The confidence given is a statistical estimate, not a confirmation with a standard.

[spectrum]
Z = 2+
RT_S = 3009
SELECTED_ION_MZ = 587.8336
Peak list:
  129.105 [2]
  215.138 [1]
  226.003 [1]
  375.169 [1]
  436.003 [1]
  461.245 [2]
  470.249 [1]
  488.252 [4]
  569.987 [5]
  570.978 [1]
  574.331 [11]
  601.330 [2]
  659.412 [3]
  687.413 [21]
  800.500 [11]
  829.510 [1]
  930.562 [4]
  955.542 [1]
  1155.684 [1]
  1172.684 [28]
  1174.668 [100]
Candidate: MDKLIITGGAR
Reliability: probable
PTMs: none
Molecular formula: C50H91N15O15S
Intensity explained: 26%
Bonds covered: 4 of 10
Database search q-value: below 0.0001
From protein: UDP-N-acetylglucosamine 1-carboxyvinyltransferase (murA, Q3KHZ4)
Protein positions: 1-11
Species: Pseudomonas fluorescens
Order not fixed by the main ion series: M1-K3, T7-R11
Ions assigned: [(375.169, "b3"), (461.245, "y5"), (470.249, "b4-18"), (488.252, "b4"), (574.331, "y6"), (601.330, "b5"), (687.413, "y7"), (800.500, "y8")]

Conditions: Derived from Pseudomonas fluorescens. Sample conditions: material: cells; medium: BHI broth; time: 24 h growth; extract: whole-cell lysate, tryptic digest. Protease: trypsin. These spectra were measured on TripleTOF 6600.